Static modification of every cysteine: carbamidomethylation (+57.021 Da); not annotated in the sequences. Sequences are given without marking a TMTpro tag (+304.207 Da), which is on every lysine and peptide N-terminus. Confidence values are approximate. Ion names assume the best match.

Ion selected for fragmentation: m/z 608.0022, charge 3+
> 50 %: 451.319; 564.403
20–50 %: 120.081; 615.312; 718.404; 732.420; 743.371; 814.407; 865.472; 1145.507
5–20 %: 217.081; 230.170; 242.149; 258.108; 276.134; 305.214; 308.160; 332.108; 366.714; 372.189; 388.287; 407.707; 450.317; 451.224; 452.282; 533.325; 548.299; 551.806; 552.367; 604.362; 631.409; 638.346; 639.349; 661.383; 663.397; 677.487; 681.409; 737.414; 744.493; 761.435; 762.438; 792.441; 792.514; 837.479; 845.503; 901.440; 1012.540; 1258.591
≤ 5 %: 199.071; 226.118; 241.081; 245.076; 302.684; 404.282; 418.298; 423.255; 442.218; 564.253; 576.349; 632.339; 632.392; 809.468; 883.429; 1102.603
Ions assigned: 451.319 (y1) | 564.403 (y2) | 1145.507 (b7) | 120.081 (Imm-F) | 814.407 (b4) | 743.371 (b3) | 615.312 (b2) | 452.282 (b1) | 332.108 (internal SED) | 901.440 (b5) | 677.487 (y3) | 792.514 (y4) | 305.214 (cleaved tag) | 1258.591 (b8) | 217.081 (internal SE) | 883.429 (b5-H2O) | 245.076 (internal ED) | 199.071 (internal SE-H2O)
Rank 1: FM[+31.9898]QASEDLLK, 0.90
Modifications: dioxidation on M2; Formula: C68[13C]14H134N14[15N]4O25S; Cleavages seen: 9 of 9; Order not shown by the fragments: none

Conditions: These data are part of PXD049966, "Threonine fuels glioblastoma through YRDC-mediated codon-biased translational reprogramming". Species: Homo sapiens. Conditions of this sample: strain: GSC456; material: glioblastoma stem cells; health: glioblastoma; fraction: 04. The proteins underwent trypsin digestion. Measured on Orbitrap Fusion Lumos (HCD).